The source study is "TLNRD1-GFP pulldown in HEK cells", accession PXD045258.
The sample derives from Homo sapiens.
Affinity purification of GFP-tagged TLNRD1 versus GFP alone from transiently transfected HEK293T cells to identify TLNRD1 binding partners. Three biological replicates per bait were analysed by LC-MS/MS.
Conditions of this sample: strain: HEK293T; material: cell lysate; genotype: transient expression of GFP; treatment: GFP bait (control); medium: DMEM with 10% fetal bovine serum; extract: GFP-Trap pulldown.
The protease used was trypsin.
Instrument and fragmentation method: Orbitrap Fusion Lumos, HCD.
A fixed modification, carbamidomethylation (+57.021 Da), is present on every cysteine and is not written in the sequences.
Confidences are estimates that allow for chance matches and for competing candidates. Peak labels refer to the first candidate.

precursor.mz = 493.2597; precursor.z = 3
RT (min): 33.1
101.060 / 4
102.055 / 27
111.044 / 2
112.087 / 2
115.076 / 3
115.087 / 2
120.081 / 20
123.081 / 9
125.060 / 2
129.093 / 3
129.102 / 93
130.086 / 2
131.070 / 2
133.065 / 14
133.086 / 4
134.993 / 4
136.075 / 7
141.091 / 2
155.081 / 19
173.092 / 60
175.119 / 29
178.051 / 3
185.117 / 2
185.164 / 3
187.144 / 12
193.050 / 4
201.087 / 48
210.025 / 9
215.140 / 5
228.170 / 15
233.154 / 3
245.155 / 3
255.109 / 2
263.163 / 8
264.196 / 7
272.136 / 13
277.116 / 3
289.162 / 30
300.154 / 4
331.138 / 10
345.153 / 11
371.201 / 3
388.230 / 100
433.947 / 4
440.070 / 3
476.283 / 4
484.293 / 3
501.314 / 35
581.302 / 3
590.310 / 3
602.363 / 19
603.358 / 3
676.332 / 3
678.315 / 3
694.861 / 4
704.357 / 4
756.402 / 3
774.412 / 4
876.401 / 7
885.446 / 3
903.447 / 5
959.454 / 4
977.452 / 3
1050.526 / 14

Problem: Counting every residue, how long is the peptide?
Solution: A total of 13 residues.

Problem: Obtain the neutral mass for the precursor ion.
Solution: Neutral mass = 3 × (m/z − 1.00728) = 1476.757 Da.

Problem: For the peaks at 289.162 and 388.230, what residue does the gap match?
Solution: With a residue mass of 99.068, valine (V) matches the gap of 99.068.

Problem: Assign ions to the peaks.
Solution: {"175.12": "y1 +R", "289.16": "y2 +N", "388.23": "y3 +V", "501.31": "y4 +L", "602.36": "y5 +T", "774.41": "y7 +GD", "903.45": "y8 +E", "1050.53": "y9 +F", "201.09": "b2 +AE", "300.15": "b3 +V", "704.36": "b6 +KFE", "876.40": "b8 +GD", "977.45": "b9 +T", "272.14": "y2-17", "371.20": "y3-17", "484.29": "y4-17", "756.40": "y7-18", "885.45": "y8-18", "581.30": "y10-17^2", "694.86": "y12-18^2", "959.45": "b9-18", "173.09": "a2", "187.14": "int TL-28", "215.14": "int TL", "228.17": "int VK", "277.12": "int FE", "102.06": "Imm-E", "112.09": "Imm-R-17", "120.08": "Imm-F"}

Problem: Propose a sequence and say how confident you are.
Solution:
#1 AEVKFEGDTLVNR (confidence 99%)

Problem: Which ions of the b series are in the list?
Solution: b2, b3, b6, b8 and b9.

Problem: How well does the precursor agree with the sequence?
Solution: Theoretical m/z 493.2597; mass error 0.0 ppm.

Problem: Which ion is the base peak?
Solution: It is y3 at m/z 388.230: the last 3 residues (VNR), charge 1+.